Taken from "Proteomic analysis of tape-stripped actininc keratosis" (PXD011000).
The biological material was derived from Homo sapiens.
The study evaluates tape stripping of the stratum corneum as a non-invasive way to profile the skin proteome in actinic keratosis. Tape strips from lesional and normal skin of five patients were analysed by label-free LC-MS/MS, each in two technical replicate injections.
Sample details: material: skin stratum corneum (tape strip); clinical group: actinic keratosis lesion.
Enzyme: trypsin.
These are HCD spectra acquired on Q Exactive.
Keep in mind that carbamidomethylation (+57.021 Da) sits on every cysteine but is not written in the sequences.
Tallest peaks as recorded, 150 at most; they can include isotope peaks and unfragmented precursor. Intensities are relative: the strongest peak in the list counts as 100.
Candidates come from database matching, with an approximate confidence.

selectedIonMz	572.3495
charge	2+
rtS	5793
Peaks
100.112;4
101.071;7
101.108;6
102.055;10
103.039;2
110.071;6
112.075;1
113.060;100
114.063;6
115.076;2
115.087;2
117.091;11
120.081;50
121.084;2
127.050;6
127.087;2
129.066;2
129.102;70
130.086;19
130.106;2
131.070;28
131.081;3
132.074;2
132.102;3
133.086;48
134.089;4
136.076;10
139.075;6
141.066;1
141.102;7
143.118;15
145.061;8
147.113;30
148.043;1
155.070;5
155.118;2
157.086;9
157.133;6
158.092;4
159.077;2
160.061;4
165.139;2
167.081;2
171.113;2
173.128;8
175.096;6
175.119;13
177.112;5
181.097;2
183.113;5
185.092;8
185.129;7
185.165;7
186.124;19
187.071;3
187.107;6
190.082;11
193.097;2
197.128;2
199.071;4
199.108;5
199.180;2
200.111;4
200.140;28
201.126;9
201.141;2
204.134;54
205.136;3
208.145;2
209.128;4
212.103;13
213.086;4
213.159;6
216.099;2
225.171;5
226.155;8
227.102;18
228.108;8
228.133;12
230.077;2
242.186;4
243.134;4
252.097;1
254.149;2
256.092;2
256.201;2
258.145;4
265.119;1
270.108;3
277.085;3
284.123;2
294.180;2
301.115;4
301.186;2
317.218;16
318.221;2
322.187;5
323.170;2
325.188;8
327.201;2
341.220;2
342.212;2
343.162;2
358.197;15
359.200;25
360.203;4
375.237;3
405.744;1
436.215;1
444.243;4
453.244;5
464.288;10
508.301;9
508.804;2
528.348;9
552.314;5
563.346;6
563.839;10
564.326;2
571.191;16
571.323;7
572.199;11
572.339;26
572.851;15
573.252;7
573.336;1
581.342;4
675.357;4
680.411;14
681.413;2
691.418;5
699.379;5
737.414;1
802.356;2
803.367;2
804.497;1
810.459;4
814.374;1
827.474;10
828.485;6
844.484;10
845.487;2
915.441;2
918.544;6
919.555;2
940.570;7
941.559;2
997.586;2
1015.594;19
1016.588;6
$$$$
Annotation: 101.071 imm(Q), 101.108 a1, 120.081 imm(F), 121.084 imm(F) isotope, 129.102 y1-H2O, 130.086 y1-NH3, 130.106 y1-H2O isotope, 147.113 y1, 186.124 y2-H2O, 187.107 y2-NH3, 204.134 y2, 205.136 y2 isotope, 208.145 b2-H2O, 209.128 b2-NH3, 226.155 b2, 317.218 y3, 318.221 y3 isotope, 322.187 b3-H2O, 323.170 b3-NH3, 325.188 int(PNL), 341.220 int(LQV), 453.244 int(PNLQ), 464.288 y4, 508.301 y9++, 508.804 y9++ isotope, 552.314 int(PNLQV), 563.839 parent-NH3++, 581.342 b5, 680.411 b6, 681.413 b6 isotope, 691.418 y6, 699.379 int(PNLQVF), 804.497 y7, 810.459 b7-NH3, 827.474 b7, 918.544 y8, 919.555 y8 isotope, 940.570 b8, 997.586 b9, 1015.594 y9, 1016.588 y9 isotope
Matches:
#1 KPNLQVFLGK, probability 99%
Mods: none
Calculated mass: 1142.6812 Da
Error: +2.9 ppm
Share of listed intensity explained: 37%
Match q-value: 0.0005
Source protein: Kallikrein-6 (KLK6, Q92876)
Organism: Homo sapiens
Measured neutral mass: 1142.684 Da
Order taken from the database: none